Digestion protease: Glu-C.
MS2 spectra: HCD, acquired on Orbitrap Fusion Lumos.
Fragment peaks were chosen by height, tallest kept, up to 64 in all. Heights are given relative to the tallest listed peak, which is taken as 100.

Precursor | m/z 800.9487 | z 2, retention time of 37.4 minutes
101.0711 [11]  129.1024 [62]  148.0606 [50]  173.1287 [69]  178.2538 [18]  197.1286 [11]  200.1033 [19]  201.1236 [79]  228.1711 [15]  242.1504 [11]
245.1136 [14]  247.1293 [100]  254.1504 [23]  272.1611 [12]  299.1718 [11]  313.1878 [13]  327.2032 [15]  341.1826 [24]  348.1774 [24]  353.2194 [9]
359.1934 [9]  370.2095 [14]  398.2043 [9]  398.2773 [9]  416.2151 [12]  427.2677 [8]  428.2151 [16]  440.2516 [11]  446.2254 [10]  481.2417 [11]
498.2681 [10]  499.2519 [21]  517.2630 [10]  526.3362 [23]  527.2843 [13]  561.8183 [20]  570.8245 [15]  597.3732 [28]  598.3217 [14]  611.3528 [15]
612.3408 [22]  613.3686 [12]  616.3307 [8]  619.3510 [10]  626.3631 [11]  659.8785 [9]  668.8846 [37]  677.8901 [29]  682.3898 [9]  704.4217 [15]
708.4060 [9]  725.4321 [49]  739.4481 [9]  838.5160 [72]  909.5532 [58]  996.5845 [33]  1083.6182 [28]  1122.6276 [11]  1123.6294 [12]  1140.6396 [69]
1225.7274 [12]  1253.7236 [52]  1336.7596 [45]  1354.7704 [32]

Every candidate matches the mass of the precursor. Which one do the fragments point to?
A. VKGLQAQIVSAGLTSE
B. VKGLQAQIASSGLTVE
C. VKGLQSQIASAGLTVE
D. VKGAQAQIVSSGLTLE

VKGLQAQIASSGLTVE, choice B. Matched b and y ions: 7 for A, 17 for B, 13 for C and 2 for D.

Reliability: 98%
Peaks accounted for:
mz,ion
101.0711,imm Q
148.0606,y1
173.1287,int(TV-CO)
200.1033,int(QA)
201.1236,int(TV)
228.1711,b2
242.1504,int(LQ)
247.1293,y2
254.1504,int(IAS-H2O)
272.1611,int(IAS)
299.1718,int(GLQ)
313.1878,int(LQA)
348.1774,y3
359.1934,int(IASS)
370.2095,int(GLQA)
398.2773,b4
427.2677,int(KGLQ)
526.3362,b5
561.8183,b12-H2O^2
570.8245,b12^2
597.3732,b6
668.8846,b14-H2O^2
677.8901,b14^2
708.4060,b7-NH3
725.4321,b7
838.5160,b8
909.5532,b9
996.5845,b10
1083.6182,b11
1122.6276,b12-H2O
1123.6294,b12-H2O iso1
1140.6396,b12
1225.7274,a13
1253.7236,b13
1336.7596,b14-H2O
1354.7704,b14